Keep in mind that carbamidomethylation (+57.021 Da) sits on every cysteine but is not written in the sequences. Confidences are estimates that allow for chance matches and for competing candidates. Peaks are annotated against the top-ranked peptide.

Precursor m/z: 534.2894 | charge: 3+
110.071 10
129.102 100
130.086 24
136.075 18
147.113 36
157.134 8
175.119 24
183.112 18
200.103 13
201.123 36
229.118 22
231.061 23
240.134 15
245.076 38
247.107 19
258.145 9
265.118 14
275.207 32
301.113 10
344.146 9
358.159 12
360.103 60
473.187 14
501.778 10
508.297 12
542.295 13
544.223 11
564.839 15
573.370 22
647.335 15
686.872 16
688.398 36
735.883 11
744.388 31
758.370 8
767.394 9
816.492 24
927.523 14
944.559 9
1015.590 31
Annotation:
| m/z | ion |
|---|---|
| 147.113 | y1 |
| 275.207 | y2 |
| 573.370 | y5 |
| 688.398 | y6 |
| 816.492 | y7 |
| 944.559 | y8 |
| 1015.590 | y9 |
| 508.297 | y9 2+ |
| 564.839 | y10 2+ |
| 686.872 | y12 2+ |
| 744.388 | y13 2+ |
| 229.118 | b2 |
| 344.146 | b3 |
| 473.187 | b4 |
| 129.102 | y1-H2O |
| 130.086 | y1-NH3 |
| 927.523 | y8-NH3 |
| 201.123 | a2 |
| 200.103 | internal-AQ |
| 231.061 | internal-DD |
| 245.076 | internal-DE |
| 301.113 | internal-N[Deamidated]NA |
| 358.159 | internal-DEI |
| 360.103 | internal-DDE |
Top hit: LDDEIAQKN[Deamidated]NALKK
Confidence: 0.95
Modified residues: deamidation on N9 | Formula: C68H117N19O25 | Mass error: -0.3 ppm | Bond coverage: 11 of 13

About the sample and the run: The sample originates from Homo sapiens. Experimental condition: clinical group: histologically normal; time: adult; material: urinary bladder; extract: SDS-PAGE gel protein fractionation; method: gel fractionation, LTQ Orbitrap Elite; fraction: 09. Enzyme: trypsin. For these spectra the fragmentation method was HCD.